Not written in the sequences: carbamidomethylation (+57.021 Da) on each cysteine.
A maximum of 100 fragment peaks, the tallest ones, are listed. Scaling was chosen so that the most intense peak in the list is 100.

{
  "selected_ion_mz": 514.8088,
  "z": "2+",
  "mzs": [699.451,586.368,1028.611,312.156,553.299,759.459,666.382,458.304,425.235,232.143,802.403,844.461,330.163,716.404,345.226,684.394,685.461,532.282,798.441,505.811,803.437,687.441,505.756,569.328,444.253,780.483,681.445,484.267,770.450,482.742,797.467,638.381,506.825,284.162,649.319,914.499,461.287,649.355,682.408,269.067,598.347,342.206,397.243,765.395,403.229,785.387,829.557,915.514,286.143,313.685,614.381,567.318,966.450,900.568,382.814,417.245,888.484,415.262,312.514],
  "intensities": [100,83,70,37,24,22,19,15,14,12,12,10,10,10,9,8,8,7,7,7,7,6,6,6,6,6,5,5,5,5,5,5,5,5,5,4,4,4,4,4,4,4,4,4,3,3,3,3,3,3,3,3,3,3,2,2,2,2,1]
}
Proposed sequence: EK[+72.0211]IQLLGR, favoured
Measured neutral mass: 1027.603 Da
Peaks accounted for: 232.143 = y2 | 312.156 = b2-H2O | 330.163 = b2 | 345.226 = y3 | 415.262 = a3 | 425.235 = b3-H2O | 458.304 = y4 | 505.811 = precursor-H2O²⁺ | 553.299 = b4-H2O | 586.368 = y5 | 666.382 = b5-H2O | 684.394 = b5 | 699.451 = y6 | 797.467 = b6 | 1028.611 = precursor

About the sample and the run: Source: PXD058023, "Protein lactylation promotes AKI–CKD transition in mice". Sample: Mus musculus. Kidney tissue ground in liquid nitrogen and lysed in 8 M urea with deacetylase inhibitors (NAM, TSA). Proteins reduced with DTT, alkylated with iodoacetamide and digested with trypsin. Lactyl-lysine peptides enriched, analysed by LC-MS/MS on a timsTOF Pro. Peptides were produced with trypsin as the protease. The experiment used timsTOF Pro as its mass spectrometer. Multiply charged fragments may be listed at their singly charged m/z, since the data were charge-deconvoluted.